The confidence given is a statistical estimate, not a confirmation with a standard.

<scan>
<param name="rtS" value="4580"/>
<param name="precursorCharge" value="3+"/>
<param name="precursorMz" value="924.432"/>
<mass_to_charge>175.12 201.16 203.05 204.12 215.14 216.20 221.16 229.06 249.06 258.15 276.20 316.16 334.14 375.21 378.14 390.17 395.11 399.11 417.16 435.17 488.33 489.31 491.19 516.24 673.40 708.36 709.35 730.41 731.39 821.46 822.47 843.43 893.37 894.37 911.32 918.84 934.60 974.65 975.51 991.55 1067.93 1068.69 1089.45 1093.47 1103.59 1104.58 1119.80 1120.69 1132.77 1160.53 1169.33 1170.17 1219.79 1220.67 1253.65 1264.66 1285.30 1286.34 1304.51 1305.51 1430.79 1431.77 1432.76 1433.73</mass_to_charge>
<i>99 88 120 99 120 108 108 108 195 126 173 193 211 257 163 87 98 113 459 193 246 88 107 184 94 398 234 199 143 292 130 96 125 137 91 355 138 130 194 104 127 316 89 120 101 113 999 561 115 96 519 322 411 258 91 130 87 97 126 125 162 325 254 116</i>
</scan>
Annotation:
m/z 276.20: y2
m/z 375.21: y3
m/z 488.33: y4
m/z 708.36: y6
m/z 821.46: y7
m/z 934.60: y8
m/z 1264.66: y12
m/z 1067.93: y19^2+
m/z 1119.80: y20^2+
m/z 1169.33: y21^2+
m/z 1219.79: y22^2+
m/z 1285.30: y23^2+
m/z 203.05: b2
m/z 334.14: b3
m/z 435.17: b4
m/z 1093.47: b9
m/z 258.15: y2-H2O
m/z 316.16: b3-H2O
m/z 417.16: b4-H2O
m/z 516.24: b5-H2O
m/z 175.12: a2
m/z 489.31: y4 M+1
m/z 709.35: y6 M+1
m/z 822.47: y7 M+1
Proposed peptide: DSMTVCWNRPDSDGGSEIIGYIVEK
Est. probability: 99%
Lower-ranked matches: none in contention
Modifications: none
Molecular formula: C118H183N31O42S2
Theoretical neutral mass: 2770.2578 Da
Intensity explained: 48%
Protein's organism: Homo sapiens
Residues the ladder does not order: D1-S2, W7-R9, P10-D13, G14-E17, G20-Y21, E24-K25

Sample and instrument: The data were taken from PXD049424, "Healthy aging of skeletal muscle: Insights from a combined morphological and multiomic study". The sample under study is from Homo sapiens. Conditions of this sample: material: skeletal muscle biopsy; clinical group: healthy (no neuromuscular disorder); extract: whole tissue protein lysate, tryptic digest. Proteolytic enzyme: trypsin. Spectra from Orbitrap Fusion Lumos, fragmentation method HCD. The fragment scans are low resolution (about ±0.5 m/z).